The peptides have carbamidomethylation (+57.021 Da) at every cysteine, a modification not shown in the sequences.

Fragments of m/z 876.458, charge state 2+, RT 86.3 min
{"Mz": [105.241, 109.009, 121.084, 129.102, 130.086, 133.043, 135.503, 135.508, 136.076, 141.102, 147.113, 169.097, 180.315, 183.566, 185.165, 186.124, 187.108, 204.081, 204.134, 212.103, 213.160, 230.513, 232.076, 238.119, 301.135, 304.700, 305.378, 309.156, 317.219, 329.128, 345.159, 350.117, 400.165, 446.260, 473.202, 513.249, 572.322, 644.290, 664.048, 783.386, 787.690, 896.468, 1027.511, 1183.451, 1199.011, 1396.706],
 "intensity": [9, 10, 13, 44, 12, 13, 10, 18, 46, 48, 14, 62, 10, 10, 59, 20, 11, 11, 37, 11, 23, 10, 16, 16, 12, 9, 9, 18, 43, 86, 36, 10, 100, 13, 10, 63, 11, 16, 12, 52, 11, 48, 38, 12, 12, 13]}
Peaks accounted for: 400.165: internal-PACA; 329.128: internal-PAC; 513.249: internal-PACAI; 185.165: a2+; 783.386: y7+; 896.468: y8+; 136.076: immonium Y; 129.102: y1-H2O+; 317.219: y3+; 1027.511: y9+; 204.134: y2+; 345.159: internal-CAI; 213.160: b2+; 186.124: y2-H2O+; 644.290: internal-PACAIM; 147.113: y1+; 446.260: y4+; 133.043: immonium C(cam); 130.086: y1-NH3+; 187.108: y2-NH3+
Candidates, best first:
* IVPACAIMISSYELGK 99%
Chemical formula: C78H130N18O23S2
Theoretical neutral mass: 1750.8998 Da
Share of listed intensity explained: 66%
Cleavages seen: 8 of 15
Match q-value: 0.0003
Organism: Mus musculus

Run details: Species sampled: Mus musculus. The study measures protein turnover and expression of intestinal epithelial cell proteins in mice by in vivo stable isotope labelling over time. Five intestinal segments are compared, and germ-free mice are compared with conventionally raised mice. The sample: fraction: SAX fraction pH 3. The peptides result from digestion with trypsin. Fragmented using HCD.